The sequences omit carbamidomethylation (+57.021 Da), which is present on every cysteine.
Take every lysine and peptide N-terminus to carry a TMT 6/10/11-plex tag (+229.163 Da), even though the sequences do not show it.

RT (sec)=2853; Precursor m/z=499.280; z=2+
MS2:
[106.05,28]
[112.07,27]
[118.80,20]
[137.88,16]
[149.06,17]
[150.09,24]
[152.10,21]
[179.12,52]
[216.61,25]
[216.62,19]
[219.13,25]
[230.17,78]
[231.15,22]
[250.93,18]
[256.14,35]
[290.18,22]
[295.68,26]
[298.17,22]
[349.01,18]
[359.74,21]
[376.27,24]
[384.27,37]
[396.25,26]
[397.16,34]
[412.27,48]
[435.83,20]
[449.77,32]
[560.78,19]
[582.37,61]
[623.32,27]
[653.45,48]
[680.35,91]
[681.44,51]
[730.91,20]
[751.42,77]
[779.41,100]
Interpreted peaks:
mz,ion
779.41,b5
680.35,b4
230.17,intact tag
751.42,a5
582.37,b4-H3PO4
681.44,b5-H3PO4
412.27,b2-H3PO4
397.16,b1
106.05,y1
623.32,b3
219.13,y2
Possible peptides: {"S[Phospho]LIGVLS": "confident"}
PTMs: phosphorylation on S1; Calculated mass: 996.5460 Da; Backbone bonds with an ion: 5 of 6; Protein: Phosphocarrier protein HPr (CA_C1820, Q97I34); Protein positions: 46-52; Species: Clostridium acetobutylicum; Neutral mass: 996.545 Da; Order not shown by the fragments: none

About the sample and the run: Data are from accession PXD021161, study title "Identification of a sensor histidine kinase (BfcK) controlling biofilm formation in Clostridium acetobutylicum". The sample under study is from Clostridium acetobutylicum. Experimental condition: medium: P2 fermentation medium. The protein sample was treated with trypsin for digestion. Fragmentation: HCD; instrument: Q Exactive.